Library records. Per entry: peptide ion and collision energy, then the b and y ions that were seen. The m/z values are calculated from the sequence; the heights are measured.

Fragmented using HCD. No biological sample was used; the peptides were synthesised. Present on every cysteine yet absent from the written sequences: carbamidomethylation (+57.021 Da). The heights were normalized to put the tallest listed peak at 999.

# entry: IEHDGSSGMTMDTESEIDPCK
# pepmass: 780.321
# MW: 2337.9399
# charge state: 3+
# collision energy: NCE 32
m/z | abundance | label
147.1128 | 90 | y1
243.1339 | 40 | b2
307.1435 | 130 | y2
380.1928 | 60 | b3
404.1962 | 999 | y3
495.2198 | 40 | b4
508.2111 | 50 | b10^2
519.2231 | 210 | y4
552.2413 | 30 | b5
631.2448 | 60 | b12^2
632.3073 | 110 | y5
639.2733 | 60 | b6
681.7687 | 30 | b13^2
726.3053 | 50 | b7
746.2900 | 10 | b14^2
761.3498 | 80 | y6
783.3268 | 150 | b8
848.3818 | 290 | y7
914.3672 | 180 | b9
977.4244 | 110 | y8
1015.4149 | 140 | b10
1078.4722 | 100 | y9
1146.4554 | 30 | b11
1193.4990 | 120 | y10
1261.4824 | 50 | b12
1324.5396 | 40 | y11
1491.5726 | 20 | b14

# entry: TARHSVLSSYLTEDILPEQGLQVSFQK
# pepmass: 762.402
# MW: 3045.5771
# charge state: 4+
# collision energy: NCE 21
m/z | abundance | label
422.2398 | 53 | y3
509.2718 | 158 | y4
520.9266 | 105 | b14^3
558.6213 | 105 | b15^3
608.3402 | 210 | y5
630.8328 | 999 | y11^2
687.3748 | 105 | y12^2
723.3728 | 53 | b13^2
733.3745 | 105 | b20^3
736.3988 | 105 | y6
780.8863 | 631 | b14^2
813.7553 | 53 | b22^3
837.4283 | 894 | b15^2
893.9703 | 999 | b16^2
906.5043 | 105 | y8
1099.5580 | 105 | b20^2
1260.6583 | 368 | y11

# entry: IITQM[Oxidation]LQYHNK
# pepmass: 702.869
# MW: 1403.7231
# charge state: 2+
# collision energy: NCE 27
m/z | abundance | label
147.1128 | 60 | y1
227.1754 | 370 | b2
261.1557 | 230 | y2
328.2231 | 80 | b3
398.2146 | 200 | y3
456.2816 | 30 | b4
475.2317 | 50 | y7^2
539.2609 | 130 | y8^2
561.2780 | 250 | y4
589.7848 | 999 | y9^2
603.3171 | 110 | b5
629.8161 | 20 | b10^2
646.3268 | 230 | y10^2
689.3365 | 190 | y5
716.4011 | 40 | b6
802.4206 | 210 | y6
844.4597 | 30 | b7
949.4560 | 260 | y7
1007.5230 | 20 | b8
1077.5146 | 110 | y8
1144.5819 | 60 | b9
1178.5623 | 589 | y9
1258.6249 | 40 | b10

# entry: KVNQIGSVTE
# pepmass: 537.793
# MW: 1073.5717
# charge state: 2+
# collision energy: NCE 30
m/z | abundance | label
148.0604 | 519 | y1
249.1081 | 999 | y2
464.2665 | 200 | b9^2
470.2722 | 70 | b4
583.3562 | 130 | b5
640.3777 | 120 | b6
727.4097 | 290 | b7
826.4781 | 410 | b8
927.5258 | 220 | b9

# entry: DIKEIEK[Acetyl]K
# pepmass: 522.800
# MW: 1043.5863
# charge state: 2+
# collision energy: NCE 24
m/z | abundance | label
147.1128 | 110 | y1
229.1183 | 80 | b2
317.2183 | 180 | y2
357.2133 | 30 | b3
408.7449 | 869 | y6^2
446.2609 | 100 | y3
465.2870 | 999 | y7^2
486.2558 | 100 | b4
559.3450 | 190 | y4
599.3399 | 70 | b5
688.3876 | 410 | y5
728.3825 | 80 | b6
816.4825 | 270 | y6
898.4880 | 80 | b7

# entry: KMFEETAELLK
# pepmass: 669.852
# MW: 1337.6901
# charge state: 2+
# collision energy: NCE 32
m/z | abundance | label
147.1128 | 491 | y1
260.1427 | 186 | b2
260.1969 | 356 | y2
373.2809 | 237 | y3
407.2112 | 85 | b3
483.7155 | 17 | b8^2
502.3235 | 119 | y4
536.2537 | 51 | b4
573.3607 | 102 | y5
665.2963 | 68 | b5
674.4083 | 186 | y6
766.3440 | 51 | b6
803.4509 | 220 | y7
837.3811 | 119 | b7
932.4935 | 305 | y8
966.4237 | 390 | b8
1079.5619 | 999 | y9
1192.5918 | 102 | b10
1210.6024 | 423 | y10

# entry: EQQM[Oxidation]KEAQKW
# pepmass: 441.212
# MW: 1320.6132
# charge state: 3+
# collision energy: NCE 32
m/z | abundance | label
205.0972 | 714 | y1
258.1085 | 78 | b2
266.6476 | 39 | y4^2
333.1921 | 999 | y2
395.2163 | 272 | y6^2
461.2507 | 169 | y3
468.7340 | 285 | y7^2
532.2878 | 506 | y4
532.7633 | 52 | y8^2
559.2690 | 65 | b9^2
596.7926 | 26 | y9^2
661.3304 | 298 | y5
789.4254 | 169 | y6

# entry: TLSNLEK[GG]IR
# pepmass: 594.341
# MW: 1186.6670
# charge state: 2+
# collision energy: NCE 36
m/z | abundance | label
175.1190 | 150 | y1
215.1390 | 220 | b2
288.2030 | 90 | y2
302.1711 | 30 | b3
386.7374 | 10 | y5^2
416.2140 | 20 | b4
529.2980 | 20 | b5
530.3409 | 180 | y3
659.3835 | 360 | y4
772.4676 | 240 | y5
886.5105 | 220 | y6
973.5425 | 999 | y7

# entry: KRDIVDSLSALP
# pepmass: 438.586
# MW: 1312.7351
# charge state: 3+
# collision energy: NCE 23
m/z | abundance | label
116.0706 | 999 | y1
229.1547 | 40 | y2
464.2665 | 50 | b8^2
507.7826 | 100 | b9^2
513.3143 | 20 | b4
543.3011 | 639 | b10^2
599.8431 | 360 | b11^2
612.3828 | 20 | b5
727.4097 | 20 | b6
927.5258 | 10 | b8
1085.5950 | 110 | b10

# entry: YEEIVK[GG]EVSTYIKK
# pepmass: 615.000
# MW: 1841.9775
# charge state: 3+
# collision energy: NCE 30
m/z | abundance | label
147.1128 | 180 | y1
275.2078 | 210 | y2
293.1132 | 669 | b2
326.7050 | 20 | y5^2
370.2211 | 50 | y6^2
388.2918 | 80 | y3
419.7553 | 50 | y7^2
422.1558 | 370 | b3
438.7267 | 20 | b6^2
535.2399 | 150 | b4
551.3552 | 110 | y4
605.3455 | 519 | y9^2
634.3083 | 80 | b5
652.4028 | 160 | y5
654.8797 | 609 | y10^2
711.4218 | 370 | y11^2
739.4349 | 669 | y6
775.9431 | 999 | y12^2
838.5033 | 310 | y7
840.4644 | 549 | y13^2
876.4462 | 20 | b6
967.5459 | 350 | y8
1005.4888 | 60 | b7
1209.6837 | 130 | y9
1308.7522 | 80 | y10

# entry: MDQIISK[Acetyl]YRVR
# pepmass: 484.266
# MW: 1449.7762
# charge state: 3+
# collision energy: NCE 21
m/z | abundance | label
247.0747 | 160 | b2
375.1333 | 170 | b3
382.2323 | 20 | y5^2
425.7483 | 200 | y6^2
482.2903 | 709 | y7^2
488.2173 | 60 | b4
538.8324 | 519 | y8^2
601.3014 | 10 | b5
602.8617 | 769 | y9^2
660.3751 | 999 | y10^2